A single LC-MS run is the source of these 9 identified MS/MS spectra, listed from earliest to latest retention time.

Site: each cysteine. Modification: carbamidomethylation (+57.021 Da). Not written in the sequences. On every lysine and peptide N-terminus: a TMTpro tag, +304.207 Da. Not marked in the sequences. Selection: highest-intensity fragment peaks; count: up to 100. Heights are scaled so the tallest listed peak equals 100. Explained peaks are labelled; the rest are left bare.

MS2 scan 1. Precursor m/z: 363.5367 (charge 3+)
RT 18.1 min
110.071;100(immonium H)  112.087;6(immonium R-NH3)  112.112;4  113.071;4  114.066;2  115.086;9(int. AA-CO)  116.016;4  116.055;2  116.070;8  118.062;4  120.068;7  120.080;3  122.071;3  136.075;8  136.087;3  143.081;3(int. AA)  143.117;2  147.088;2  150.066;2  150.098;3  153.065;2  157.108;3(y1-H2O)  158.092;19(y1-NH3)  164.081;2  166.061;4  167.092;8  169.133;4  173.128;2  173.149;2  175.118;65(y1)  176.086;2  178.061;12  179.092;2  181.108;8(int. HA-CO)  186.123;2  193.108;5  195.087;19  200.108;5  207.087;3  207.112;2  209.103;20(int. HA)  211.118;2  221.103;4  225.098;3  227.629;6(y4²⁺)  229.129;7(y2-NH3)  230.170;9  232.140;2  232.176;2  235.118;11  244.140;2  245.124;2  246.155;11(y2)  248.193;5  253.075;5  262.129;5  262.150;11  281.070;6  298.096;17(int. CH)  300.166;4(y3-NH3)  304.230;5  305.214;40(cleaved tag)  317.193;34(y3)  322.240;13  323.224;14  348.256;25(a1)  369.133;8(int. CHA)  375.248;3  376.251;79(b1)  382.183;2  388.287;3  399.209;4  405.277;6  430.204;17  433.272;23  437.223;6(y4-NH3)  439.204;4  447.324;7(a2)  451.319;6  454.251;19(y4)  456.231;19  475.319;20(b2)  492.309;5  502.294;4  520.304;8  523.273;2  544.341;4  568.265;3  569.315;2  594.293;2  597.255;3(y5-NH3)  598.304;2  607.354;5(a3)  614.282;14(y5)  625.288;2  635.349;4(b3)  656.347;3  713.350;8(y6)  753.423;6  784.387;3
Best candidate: AVCHAAR
Est. probability: 99%
PTMs: only the fixed ones
Mass error: +0.1 ppm
Observed mass: 1087.588 Da
Likely also present: QSLGHSR [z=3] - y2 262.150, y3 399.209, y4 456.231, b2 520.304, y5 569.315, y6 656.347

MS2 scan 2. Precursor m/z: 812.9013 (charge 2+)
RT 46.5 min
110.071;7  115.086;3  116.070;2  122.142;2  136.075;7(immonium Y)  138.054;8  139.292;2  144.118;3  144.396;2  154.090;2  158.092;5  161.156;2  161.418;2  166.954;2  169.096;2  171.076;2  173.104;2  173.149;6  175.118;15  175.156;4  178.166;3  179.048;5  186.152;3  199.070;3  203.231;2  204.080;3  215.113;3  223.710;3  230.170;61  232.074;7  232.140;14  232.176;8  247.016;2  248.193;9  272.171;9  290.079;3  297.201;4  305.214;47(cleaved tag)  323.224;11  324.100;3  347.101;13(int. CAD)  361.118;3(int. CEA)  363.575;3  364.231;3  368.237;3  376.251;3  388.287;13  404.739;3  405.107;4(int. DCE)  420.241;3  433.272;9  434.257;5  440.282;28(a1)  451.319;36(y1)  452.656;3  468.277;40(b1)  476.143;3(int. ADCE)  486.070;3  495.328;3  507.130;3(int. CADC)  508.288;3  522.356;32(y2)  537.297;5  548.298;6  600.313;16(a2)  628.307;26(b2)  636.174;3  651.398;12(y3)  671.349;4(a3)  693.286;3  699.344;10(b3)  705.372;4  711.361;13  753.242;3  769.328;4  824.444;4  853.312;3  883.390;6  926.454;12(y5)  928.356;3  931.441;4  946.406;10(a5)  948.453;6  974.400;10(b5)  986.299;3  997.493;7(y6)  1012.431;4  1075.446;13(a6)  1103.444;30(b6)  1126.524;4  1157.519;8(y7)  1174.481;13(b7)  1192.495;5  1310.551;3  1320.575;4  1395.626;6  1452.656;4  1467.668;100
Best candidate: YCADCEAK
Est. probability: 99%
PTMs: only the fixed ones
Mass error: -0.1 ppm
Observed mass: 1623.788 Da

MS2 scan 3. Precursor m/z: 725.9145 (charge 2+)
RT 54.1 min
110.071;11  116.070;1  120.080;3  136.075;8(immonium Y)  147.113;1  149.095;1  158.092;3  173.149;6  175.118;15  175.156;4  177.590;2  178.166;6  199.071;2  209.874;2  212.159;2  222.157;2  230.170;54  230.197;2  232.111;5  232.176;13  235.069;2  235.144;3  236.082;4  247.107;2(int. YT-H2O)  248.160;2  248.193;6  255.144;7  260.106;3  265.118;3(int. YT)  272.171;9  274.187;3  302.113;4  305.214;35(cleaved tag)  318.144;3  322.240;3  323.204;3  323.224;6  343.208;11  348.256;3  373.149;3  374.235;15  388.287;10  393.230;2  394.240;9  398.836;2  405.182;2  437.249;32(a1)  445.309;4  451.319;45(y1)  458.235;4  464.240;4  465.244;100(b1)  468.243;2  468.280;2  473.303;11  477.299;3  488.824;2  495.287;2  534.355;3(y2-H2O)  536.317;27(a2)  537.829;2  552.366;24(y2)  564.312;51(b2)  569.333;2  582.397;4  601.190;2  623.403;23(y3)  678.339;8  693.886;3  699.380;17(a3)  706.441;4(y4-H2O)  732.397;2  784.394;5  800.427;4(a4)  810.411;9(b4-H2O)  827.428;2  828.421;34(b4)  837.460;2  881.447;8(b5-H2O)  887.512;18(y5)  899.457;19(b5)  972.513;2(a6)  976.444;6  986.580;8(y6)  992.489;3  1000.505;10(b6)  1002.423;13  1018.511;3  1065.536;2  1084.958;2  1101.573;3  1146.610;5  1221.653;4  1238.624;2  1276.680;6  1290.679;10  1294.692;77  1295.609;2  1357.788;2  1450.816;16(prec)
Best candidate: CVYTATK
Est. probability: 98%
PTMs: only the fixed ones
Mass error: -0.2 ppm
Observed mass: 1449.814 Da

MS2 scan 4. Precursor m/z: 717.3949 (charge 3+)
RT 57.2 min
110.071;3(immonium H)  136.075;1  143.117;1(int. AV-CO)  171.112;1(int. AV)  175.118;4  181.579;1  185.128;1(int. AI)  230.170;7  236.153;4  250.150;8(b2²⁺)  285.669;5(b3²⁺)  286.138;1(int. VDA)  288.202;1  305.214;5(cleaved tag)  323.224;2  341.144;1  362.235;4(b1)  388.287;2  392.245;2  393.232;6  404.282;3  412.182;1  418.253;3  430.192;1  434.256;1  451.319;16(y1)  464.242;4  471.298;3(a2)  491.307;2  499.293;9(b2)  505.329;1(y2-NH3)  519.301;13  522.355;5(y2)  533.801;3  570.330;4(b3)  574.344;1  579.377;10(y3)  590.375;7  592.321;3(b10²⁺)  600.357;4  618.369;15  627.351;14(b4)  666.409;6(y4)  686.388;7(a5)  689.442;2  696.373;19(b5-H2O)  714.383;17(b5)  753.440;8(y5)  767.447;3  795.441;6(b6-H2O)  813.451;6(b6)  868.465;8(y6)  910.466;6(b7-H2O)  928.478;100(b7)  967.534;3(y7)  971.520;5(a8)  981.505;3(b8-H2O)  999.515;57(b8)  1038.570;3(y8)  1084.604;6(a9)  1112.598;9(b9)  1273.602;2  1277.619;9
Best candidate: GHAGSVDAIAVDSSGAK
Est. probability: 99%
PTMs: only the fixed ones
Mass error: +0.2 ppm
Observed mass: 2149.163 Da

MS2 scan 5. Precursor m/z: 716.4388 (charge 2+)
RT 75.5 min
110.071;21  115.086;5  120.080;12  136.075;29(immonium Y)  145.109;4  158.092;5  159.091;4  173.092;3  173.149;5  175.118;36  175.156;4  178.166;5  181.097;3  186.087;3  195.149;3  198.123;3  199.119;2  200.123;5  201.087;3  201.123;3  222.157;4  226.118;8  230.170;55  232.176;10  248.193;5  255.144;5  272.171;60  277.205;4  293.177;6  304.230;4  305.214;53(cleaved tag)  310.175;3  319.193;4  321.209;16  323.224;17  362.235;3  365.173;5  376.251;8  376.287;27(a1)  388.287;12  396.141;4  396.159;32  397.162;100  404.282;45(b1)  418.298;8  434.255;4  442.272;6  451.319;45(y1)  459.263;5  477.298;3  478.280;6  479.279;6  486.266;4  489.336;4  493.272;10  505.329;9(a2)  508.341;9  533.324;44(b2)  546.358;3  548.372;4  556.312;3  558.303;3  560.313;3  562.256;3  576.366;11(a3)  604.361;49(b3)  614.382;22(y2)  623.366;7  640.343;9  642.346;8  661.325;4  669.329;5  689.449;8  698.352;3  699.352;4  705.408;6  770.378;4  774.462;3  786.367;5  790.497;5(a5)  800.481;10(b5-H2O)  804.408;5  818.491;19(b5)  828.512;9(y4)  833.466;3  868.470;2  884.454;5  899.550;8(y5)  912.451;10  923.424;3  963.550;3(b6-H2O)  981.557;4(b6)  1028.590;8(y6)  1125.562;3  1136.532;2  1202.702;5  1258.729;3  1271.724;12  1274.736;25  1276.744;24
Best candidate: VEALTYK
Est. probability: 95%
PTMs: only the fixed ones
Mass error: +0.0 ppm
Observed mass: 1430.863 Da

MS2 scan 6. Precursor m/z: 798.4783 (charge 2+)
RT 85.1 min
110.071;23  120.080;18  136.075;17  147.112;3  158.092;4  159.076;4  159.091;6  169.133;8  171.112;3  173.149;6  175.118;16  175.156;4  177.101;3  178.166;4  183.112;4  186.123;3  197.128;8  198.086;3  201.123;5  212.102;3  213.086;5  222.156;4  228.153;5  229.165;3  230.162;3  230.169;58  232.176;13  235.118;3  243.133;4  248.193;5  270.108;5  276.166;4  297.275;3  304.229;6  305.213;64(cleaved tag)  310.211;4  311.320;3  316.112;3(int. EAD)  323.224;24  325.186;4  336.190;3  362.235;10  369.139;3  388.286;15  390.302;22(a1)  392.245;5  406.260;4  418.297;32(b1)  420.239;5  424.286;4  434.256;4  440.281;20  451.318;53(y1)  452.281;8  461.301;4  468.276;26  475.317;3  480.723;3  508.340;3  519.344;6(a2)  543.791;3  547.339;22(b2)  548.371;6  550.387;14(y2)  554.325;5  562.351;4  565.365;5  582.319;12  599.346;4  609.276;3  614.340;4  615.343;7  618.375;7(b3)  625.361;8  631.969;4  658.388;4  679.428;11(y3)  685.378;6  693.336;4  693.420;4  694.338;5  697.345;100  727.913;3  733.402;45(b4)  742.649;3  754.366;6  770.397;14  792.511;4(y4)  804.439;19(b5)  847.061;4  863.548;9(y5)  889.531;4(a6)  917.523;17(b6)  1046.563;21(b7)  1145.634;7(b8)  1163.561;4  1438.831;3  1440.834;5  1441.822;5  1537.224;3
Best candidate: LEADALEVK
Est. probability: 99%
PTMs: only the fixed ones
Mass error: -0.4 ppm
Observed mass: 1594.942 Da

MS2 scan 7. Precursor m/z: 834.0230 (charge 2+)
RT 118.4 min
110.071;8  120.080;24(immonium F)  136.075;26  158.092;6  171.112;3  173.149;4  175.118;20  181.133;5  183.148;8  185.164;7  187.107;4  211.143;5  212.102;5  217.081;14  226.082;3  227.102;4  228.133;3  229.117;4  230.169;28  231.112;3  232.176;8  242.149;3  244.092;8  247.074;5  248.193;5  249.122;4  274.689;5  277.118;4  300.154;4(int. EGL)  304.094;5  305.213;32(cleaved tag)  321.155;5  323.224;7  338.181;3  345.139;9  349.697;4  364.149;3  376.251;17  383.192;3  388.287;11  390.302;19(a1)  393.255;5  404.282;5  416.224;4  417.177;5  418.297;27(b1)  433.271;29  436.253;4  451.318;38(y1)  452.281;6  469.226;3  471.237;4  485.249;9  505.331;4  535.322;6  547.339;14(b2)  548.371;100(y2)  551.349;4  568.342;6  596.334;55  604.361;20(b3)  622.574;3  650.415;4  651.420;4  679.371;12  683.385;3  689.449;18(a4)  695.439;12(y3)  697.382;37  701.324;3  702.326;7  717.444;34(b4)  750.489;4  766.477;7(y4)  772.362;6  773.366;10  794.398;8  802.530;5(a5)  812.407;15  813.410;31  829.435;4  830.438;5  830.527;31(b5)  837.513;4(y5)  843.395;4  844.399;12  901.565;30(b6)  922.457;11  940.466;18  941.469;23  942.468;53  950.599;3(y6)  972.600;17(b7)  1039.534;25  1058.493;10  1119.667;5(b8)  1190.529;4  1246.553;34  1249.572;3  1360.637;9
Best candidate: IEGLLAAFPK
Est. probability: 99%
PTMs: only the fixed ones
Mass error: -0.0 ppm
Observed mass: 1666.031 Da
Likely also present: AGYTDQVVIGMDVAASEFYR [z=3] - y1 175.118, y2 338.181, b2 433.271, y3 485.249, b3 596.334, b4 697.382, y5 701.324, y6 772.362, b5 812.407, y7 843.395, b6 940.466, y8 942.468, b7 1039.534

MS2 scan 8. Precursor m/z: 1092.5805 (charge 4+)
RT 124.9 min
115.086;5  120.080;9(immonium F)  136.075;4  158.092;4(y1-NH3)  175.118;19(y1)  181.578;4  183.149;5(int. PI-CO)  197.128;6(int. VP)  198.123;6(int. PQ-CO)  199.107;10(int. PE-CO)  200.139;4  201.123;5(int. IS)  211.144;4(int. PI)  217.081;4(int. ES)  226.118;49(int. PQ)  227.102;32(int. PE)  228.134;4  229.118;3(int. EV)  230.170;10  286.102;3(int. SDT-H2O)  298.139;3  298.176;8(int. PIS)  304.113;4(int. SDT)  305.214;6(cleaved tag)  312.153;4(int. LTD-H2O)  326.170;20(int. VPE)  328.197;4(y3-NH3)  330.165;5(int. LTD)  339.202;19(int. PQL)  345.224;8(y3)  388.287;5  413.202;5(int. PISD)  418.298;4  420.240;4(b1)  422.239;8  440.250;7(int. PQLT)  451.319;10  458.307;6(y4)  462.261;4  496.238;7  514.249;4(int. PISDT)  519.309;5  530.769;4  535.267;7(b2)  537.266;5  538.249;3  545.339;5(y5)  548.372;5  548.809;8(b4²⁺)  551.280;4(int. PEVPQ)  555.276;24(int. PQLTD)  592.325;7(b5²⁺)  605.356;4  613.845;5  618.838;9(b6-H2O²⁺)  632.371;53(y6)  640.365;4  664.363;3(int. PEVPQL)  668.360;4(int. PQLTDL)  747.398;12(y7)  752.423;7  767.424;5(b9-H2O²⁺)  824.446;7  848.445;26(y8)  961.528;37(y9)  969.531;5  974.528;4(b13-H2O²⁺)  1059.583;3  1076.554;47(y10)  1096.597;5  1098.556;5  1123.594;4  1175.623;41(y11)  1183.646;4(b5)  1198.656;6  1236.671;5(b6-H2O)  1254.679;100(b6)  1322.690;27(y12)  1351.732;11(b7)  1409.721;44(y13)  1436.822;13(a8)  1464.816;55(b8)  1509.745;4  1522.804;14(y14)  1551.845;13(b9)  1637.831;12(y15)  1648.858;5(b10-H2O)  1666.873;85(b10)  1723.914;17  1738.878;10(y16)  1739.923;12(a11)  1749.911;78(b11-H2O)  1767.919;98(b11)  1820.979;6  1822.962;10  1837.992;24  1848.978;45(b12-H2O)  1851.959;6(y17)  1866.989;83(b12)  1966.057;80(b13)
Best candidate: DDKESAPISDTVVPEVPQLTDLSFVDITDSSIGLR
Est. probability: 99%
PTMs: only the fixed ones
Mass error: +0.0 ppm
Observed mass: 4366.293 Da

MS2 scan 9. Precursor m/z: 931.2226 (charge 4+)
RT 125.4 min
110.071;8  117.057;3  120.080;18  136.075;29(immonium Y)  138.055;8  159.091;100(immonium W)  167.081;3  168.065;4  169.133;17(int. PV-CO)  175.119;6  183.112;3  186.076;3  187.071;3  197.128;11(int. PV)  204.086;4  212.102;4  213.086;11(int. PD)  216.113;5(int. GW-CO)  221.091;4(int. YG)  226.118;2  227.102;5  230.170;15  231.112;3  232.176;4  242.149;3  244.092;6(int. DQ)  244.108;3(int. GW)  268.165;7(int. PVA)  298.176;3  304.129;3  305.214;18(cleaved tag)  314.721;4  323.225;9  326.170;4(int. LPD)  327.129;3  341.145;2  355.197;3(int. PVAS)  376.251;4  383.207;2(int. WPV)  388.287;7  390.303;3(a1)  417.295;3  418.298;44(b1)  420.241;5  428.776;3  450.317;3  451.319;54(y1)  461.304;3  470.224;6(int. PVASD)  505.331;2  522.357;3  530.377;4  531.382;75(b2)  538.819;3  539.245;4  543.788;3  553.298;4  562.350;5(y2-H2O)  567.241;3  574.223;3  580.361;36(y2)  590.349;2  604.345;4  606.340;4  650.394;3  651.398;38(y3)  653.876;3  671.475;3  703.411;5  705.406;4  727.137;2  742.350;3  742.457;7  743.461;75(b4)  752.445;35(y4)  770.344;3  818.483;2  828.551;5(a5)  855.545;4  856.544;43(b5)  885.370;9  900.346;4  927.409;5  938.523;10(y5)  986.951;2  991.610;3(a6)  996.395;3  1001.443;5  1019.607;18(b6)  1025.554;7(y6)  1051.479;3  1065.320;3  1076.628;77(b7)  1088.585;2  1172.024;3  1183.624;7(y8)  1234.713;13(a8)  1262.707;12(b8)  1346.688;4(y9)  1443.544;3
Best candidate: LLPDIYGWPVASDNWDQTYGTSWTAEK
Est. probability: 99%
PTMs: only the fixed ones
Mass error: +0.4 ppm
Observed mass: 3720.861 Da

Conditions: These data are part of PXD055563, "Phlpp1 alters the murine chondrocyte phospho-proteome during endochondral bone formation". The sample was prepared from Mus musculus. The sample: material: chondrocytes; extract: total protein (unenriched); fraction: 11. The digest was prepared with trypsin. Source instrument: Orbitrap Fusion Lumos.